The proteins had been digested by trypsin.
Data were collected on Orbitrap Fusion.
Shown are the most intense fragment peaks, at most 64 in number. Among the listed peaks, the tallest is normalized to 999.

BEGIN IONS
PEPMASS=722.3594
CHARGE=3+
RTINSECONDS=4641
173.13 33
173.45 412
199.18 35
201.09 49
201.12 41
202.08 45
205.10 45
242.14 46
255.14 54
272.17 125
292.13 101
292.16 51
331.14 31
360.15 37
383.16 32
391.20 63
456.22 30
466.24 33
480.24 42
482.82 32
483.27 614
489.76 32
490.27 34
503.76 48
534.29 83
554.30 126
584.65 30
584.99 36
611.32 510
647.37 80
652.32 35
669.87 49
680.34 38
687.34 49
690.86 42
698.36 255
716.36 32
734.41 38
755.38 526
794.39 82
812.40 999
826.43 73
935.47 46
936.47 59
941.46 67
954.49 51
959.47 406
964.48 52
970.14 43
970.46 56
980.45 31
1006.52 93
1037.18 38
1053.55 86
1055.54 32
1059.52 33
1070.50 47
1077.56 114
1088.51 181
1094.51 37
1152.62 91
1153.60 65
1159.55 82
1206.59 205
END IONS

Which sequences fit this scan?
YKEILSSNAAEFGGSGAPNPR, 99%

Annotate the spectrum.
y9 (812.40), y4 (483.27), y8 (755.38), y6 (611.32), y10 (959.47), y7 (698.36), b11 (1206.59), y11 (1088.51), y5 (554.30), y2 (272.17), b10 (1077.56), b9 (1006.52), b4 (534.29), y9-H2O (794.39), y12 (1159.55), b5 (647.37), y10-H2O (941.46), y2-NH3 (255.14), b2 (292.16), int(AE) (201.09), b9²⁺ (503.76), y11-H2O (1070.50), y4²⁺ (242.14), int(FG) (205.10), int(SN) (202.08), y10²⁺ (480.24), int(LS) (201.12), b6 (734.41), y4-NH3 (466.24), int(LS-CO) (173.13), precursor-H2O³⁺ (716.36)